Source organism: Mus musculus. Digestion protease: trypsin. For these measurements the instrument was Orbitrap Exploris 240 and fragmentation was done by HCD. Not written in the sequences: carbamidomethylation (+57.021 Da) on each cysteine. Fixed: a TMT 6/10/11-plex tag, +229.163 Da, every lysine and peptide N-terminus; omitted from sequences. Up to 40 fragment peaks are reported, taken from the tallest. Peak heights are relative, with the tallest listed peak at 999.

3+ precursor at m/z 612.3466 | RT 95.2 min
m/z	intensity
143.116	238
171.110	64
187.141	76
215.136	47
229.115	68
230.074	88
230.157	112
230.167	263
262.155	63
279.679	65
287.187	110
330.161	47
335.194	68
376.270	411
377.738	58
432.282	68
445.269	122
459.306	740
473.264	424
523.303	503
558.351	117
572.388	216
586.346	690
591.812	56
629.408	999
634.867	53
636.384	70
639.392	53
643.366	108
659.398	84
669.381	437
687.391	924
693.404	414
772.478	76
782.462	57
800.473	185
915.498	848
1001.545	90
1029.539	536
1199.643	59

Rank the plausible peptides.
* GWLTIN[Deamidated]NIGIM[Oxidation]K (prob. 0.95)

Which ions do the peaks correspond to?
143.116: internal IG-CO, 171.110: internal IG, 187.141: internal LT-CO, 215.136: internal LT, 229.115: internal IN[Deamidated], 230.074: internal N[Deamidated]N, 230.157: y2-CH4SO^2, 230.167: cleaved tag, 262.155: y2^2, 287.187: b1, 330.161: internal TIN[Deamidated], 376.270: y1, 445.269: a2, 459.306: y2-CH4SO, 473.264: b2, 523.303: y2, 558.351: a3, 572.388: y3-CH4SO, 586.346: b3, 629.408: y4-CH4SO, 636.384: y3, 659.398: a4, 669.381: b4-H2O, 687.391: b4, 693.404: y4, 772.478: a5, 782.462: b5-H2O, 800.473: b5, 915.498: b6, 1001.545: a7, 1029.539: b7, 1199.643: b9